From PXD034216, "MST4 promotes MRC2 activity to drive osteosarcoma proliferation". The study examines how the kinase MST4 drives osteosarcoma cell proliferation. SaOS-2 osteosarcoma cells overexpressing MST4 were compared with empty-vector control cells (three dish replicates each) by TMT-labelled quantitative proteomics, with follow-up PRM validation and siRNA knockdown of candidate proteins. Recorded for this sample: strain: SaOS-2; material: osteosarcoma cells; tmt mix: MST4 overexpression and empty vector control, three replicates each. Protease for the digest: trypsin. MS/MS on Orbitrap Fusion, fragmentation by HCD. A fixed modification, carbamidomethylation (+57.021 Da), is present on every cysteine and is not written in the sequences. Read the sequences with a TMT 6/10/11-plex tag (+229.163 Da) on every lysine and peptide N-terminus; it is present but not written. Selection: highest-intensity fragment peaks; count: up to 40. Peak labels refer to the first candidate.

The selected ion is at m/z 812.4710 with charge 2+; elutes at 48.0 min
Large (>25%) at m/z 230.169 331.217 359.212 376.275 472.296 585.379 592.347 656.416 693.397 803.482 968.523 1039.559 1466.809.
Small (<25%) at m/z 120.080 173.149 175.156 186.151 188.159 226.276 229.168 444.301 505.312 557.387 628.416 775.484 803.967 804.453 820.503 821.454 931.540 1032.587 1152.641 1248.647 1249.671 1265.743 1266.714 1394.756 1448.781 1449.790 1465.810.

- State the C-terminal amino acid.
  That is lysine (K).

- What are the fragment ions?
  376.275 → y1
505.312 → y2
592.347 → y3
693.397 → y4
821.454 → y5
968.523 → y6
1039.559 → y7
1152.641 → y8
359.212 → b1
472.296 → b2
585.379 → b3
656.416 → b4
803.482 → b5
931.540 → b6
1032.587 → b7
331.217 → a1
444.301 → a2
557.387 → a3
775.484 → a5
120.080 → Imm-F
230.169 → tag ion

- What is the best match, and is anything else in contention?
  ELLAFQTSEK
Certainty: almost certain

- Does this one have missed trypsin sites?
  It has none.